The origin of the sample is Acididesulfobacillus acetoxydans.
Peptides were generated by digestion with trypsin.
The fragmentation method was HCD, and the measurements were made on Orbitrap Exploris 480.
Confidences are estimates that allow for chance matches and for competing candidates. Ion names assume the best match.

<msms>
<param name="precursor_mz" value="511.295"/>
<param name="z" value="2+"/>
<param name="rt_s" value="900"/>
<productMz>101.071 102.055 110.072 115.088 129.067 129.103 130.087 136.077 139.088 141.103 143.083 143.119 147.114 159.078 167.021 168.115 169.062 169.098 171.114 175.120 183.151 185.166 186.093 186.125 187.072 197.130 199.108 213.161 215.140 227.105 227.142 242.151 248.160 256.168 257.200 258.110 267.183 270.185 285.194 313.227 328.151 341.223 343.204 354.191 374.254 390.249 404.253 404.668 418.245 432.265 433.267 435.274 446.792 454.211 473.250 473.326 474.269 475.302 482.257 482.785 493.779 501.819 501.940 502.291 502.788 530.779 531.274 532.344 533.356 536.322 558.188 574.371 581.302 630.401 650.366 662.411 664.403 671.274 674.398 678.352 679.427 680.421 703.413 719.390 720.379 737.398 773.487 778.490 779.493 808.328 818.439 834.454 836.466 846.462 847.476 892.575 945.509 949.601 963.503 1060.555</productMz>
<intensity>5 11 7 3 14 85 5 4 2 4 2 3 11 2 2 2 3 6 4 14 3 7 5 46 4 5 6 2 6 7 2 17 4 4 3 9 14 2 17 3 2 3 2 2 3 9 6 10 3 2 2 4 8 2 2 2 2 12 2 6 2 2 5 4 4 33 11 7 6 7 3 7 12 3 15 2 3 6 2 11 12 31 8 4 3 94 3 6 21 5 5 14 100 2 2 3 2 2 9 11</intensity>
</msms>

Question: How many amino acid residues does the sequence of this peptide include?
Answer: A total of 9 residues.

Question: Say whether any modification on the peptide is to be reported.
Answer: No.

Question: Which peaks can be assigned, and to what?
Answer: 836.466 y7, 737.398 y6, 186.125 b2, 285.194 b3, 650.366 y5, 267.183 b3-18, 175.120 y1, 536.322 y4, 169.098 b2-17, 482.785 y8^2+, 502.788 precursor-18^2+ iso1, 435.274 y3, 502.291 precursor-18^2+, 719.390 y6-18, 257.200 a3, 418.245 y3-17, 168.115 b2-18, 474.269 y8-17^2+, 847.476 b8

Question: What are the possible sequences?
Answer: GKVSNTFLR (0.99)

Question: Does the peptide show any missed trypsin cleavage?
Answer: 1, located after K2.